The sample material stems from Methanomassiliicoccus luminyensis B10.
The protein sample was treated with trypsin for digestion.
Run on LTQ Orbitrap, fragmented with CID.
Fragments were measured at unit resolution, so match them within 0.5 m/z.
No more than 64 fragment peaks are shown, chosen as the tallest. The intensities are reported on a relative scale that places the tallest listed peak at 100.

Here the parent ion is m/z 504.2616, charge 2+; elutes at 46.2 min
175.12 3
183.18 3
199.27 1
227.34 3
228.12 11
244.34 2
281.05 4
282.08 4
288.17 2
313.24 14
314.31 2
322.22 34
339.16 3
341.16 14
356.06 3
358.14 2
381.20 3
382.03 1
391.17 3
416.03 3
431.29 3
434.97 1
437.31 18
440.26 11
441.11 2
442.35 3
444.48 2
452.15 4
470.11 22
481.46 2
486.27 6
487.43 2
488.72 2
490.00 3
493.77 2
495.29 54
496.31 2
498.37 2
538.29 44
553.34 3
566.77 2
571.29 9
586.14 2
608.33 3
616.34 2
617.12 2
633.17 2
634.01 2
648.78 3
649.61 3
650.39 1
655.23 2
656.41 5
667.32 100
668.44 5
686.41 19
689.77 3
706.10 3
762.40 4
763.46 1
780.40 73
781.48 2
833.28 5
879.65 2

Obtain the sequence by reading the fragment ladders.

Charge 2+ and m/z 504.2616 put the neutral mass of the precursor at 1006.509 Da.

In the y series, reading runs from the C-terminus and begins at water plus a proton (19.018):
y1 175.12: +156.10 = R
y2 322.22: +147.10 = F
y3 437.31: +115.09 = D
y4 538.29: +100.98 = T
y5 667.32: +129.03 = E
y6 780.40: +113.08 = L/I
Delta (MH+ - last y): 227.12 = possibly A + R, or K/Q + V, or L/I + N (order not shown)

Reading from the N-terminal end, the b series starts at a proton (1.007):
b? 228.12: +227.11 = possibly A + R, or K/Q + V, or L/I + N (order not shown)
b? 341.16: +113.04 = L/I
b? 470.11: +128.95 = E
b? 571.29: +101.18 = T
b? 686.41: +115.12 = D
b? 833.28: +146.87 = F
How far from the last b ion to MH+ minus water? 156.23 = R

Partial sequence: <gap 227.11>LETDFR. Read L as L or I.

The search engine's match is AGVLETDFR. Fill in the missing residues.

- AGV: calculated 227.127, observed 227.11
The whole peptide comes to 1006.508 Da, against 1006.509 measured.

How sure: almost certain
Peak annotations: {"175.12": "y(1)", "322.22": "y(2)", "437.31": "y(3)", "538.29": "y(4)", "667.32": "y(5)", "780.40": "y(6)", "440.26": "y(7)++", "228.12": "b(3)", "341.16": "b(4)", "470.11": "b(5)", "571.29": "b(6)", "686.41": "b(7)", "833.28": "b(8)", "762.40": "y(6)-H2O", "553.34": "b(6)-H2O", "313.24": "a(4)", "495.29": "precursor-H2O++", "781.48": "y(6) iso1"}